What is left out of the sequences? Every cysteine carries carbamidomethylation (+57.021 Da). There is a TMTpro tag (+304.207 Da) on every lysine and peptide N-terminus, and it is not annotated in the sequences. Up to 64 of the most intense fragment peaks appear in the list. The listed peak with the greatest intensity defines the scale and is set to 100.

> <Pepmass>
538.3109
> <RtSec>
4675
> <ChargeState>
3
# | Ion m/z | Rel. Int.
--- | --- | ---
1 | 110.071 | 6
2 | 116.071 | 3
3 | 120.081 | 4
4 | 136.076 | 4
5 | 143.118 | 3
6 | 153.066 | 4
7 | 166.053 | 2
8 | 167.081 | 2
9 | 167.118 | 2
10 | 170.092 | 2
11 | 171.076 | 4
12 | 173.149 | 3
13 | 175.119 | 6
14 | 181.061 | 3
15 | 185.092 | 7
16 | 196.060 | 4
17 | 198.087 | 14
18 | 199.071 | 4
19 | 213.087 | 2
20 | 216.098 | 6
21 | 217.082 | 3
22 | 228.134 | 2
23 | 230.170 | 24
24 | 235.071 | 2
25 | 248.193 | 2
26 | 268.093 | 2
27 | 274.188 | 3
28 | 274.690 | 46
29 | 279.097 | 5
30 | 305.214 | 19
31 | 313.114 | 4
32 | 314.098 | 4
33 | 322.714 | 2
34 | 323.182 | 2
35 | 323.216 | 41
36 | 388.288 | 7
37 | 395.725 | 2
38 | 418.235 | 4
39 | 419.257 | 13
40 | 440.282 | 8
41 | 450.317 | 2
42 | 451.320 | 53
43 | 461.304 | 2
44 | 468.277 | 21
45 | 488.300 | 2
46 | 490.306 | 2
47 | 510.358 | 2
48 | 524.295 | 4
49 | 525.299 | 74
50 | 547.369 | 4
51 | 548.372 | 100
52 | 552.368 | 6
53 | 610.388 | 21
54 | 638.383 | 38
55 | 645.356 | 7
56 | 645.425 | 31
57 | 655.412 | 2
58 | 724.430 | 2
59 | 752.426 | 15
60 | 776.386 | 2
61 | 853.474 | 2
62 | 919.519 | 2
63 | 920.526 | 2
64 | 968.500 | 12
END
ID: YGINTDPPK
How sure: near certain
Mods: only the fixed ones
Monoisotopic mass: 1611.9118 Da
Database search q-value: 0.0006
Protein match: Splicing factor 3B subunit 6 (SF3B6, Q9Y3B4)
Residues: 117-125
Taxon: Homo sapiens
Ion assignments: 548.37: y2 | 525.30: b2 | 451.32: y1 | 274.69: y2++ | 323.22: y3++ | 638.38: b3 | 645.43: y3 | 468.28: b1 | 610.39: a3 | 305.21: whole tag | 752.43: b4 | 198.09: internal NT-H2O | 968.50: b6 | 440.28: a1 | 185.09: internal DP-CO | 216.10: internal NT | 199.07: internal TD-H2O | 136.08: imm. Y | 217.08: internal TD | 724.43: a4 | 853.47: b5 | 228.13: internal IN | 213.09: internal DP

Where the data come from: The sample was obtained from Homo sapiens. The peptides result from digestion with trypsin. Mass spectrometer: Orbitrap Exploris 480. Fragmentation method: HCD.